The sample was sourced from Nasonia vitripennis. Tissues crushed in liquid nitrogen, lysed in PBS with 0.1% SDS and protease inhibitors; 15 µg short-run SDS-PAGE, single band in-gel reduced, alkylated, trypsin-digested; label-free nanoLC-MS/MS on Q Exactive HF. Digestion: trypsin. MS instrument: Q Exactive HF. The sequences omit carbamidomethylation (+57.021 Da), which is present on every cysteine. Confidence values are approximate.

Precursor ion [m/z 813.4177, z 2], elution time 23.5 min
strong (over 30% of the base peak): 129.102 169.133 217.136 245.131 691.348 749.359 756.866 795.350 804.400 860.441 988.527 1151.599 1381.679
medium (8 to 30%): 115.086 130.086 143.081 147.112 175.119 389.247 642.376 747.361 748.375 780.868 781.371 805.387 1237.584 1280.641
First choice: IMTEYKLNEDNKK 99%
Modifications: none
Chemical formula: C70H116N18O24S
Bonds covered: 9 of 12
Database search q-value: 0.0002
Fragment annotation:
147.112: y1
389.247: y3
747.361: y6
860.441: y7
988.527: y8
1151.599: y9
1280.641: y10
1381.679: y11
691.348: y11^2
756.866: y12^2
245.131: b2
129.102: y1-18
130.086: y1-17
217.136: a2
804.400: p-18^2